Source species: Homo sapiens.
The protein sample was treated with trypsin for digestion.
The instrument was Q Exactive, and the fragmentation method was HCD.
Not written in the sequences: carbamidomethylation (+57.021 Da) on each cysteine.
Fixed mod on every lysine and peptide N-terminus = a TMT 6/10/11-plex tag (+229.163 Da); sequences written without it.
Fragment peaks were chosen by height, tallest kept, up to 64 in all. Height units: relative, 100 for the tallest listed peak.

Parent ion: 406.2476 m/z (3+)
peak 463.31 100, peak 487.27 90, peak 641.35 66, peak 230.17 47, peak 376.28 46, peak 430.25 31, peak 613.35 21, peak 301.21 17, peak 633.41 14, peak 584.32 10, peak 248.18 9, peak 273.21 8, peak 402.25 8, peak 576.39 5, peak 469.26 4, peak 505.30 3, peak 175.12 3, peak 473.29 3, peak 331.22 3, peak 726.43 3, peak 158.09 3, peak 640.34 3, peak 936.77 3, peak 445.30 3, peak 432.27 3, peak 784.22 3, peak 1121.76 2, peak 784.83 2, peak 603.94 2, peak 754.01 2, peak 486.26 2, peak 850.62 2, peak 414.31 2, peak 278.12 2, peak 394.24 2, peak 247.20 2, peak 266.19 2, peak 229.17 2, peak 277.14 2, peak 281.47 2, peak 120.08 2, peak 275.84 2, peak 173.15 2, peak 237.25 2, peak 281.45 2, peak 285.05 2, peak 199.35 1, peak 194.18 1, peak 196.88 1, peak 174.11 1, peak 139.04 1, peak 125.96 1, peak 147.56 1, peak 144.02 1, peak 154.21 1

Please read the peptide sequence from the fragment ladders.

The precursor has m/z 406.2476 and charge 3+, which gives a neutral mass of 1215.721 Da.

y-ion ladder, read starting at the C-terminus, from H2O plus a proton (19.018):
y1 376.28: +357.26 = K(+229.16)
y2 463.31: +87.03 = S
y3 576.39: +113.08 = L/I
y4 633.41: +57.02 = G
Remainder from the last y ion to MH+: 583.32 = a gap (residues unknown)

b ladder from the N-terminus, baseline proton = 1.007:
b1 301.21: +300.20 = A with the terminal +229.16
b2 430.25: +129.04 = E
b3 487.27: +57.02 = G
b4 584.32: +97.05 = P
b5 641.35: +57.03 = G
Subtract the last b ion from the whole peptide (MH+, less water): 557.37 = a gap (residues unknown)

Answer: the peptide is AEGPGLSK, with calculated mass 1215.723 Da. The steps do not tell L from I, so the letters chosen there are not shown by the ladders.

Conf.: 99%
Matched peaks: y1 376.28, y2 463.31, y3 576.39, y4 633.41, b1 301.21, b2 430.25, b3 487.27, b4 584.32, b5 641.35, y2-18 445.30, b3-18 469.26, a1 273.21, a2 402.25, a5 613.35, cleaved tag 230.17